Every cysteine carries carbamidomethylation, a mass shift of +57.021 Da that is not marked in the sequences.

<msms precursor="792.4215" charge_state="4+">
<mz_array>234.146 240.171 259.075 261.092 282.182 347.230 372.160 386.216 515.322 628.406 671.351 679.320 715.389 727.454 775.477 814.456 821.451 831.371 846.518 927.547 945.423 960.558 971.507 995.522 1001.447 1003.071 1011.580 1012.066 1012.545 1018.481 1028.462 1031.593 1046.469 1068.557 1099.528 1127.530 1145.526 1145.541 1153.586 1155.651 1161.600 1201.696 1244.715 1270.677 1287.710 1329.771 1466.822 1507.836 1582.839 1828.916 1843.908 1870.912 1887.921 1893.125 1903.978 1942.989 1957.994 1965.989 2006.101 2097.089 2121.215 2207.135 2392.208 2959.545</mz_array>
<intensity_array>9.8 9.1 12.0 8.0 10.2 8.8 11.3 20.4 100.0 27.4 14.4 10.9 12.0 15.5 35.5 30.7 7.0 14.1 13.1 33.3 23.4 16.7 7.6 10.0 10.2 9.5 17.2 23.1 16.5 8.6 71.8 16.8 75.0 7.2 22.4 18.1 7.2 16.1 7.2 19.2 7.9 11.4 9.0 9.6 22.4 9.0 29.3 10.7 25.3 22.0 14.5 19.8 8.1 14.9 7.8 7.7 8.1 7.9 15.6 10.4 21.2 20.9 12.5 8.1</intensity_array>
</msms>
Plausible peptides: {"TQRPSTCNTVETLLVHQGIANAFLPALSK": "very high, 99%"}
Mods: only the fixed ones | Taxon: Enterobacter cloacae | Observed mass: 3165.657 Da
Labelled peaks:
515.32  y5
1046.47  b9
1028.46  b9-H2O
775.48  y7
1466.82  y14
628.41  y6
945.42  b8
2121.22  y20
2207.14  b20
386.22  b3
1127.53  b10-H2O
1011.58  y19 2+
1031.59  y10
960.56  y9
1145.54  b10
1893.13  y18
671.35  b6
831.37  b7
846.52  y8
2392.21  b22
1201.70  y12
679.32  b12-H2O 2+
282.18  LPA internal
234.15  y2
1003.07  y19-NH3 2+
1329.77  y13
347.23  y3
1018.48  a9
1965.99  b17
1068.56  b19 2+

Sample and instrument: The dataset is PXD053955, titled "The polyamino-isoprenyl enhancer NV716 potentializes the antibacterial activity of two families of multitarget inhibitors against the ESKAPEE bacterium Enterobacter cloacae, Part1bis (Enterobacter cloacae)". The analysed material came from Enterobacter cloacae. Recorded for this sample: strain: ATCC 23355; material: cell lysate; extract: streptavidin enrichment of click-labelled proteins. The peptides result from digestion with trypsin. Instrument of acquisition: Q Exactive Plus. These are deconvoluted peaks, so an ion of higher charge, the precursor included, can appear at its 1+ m/z.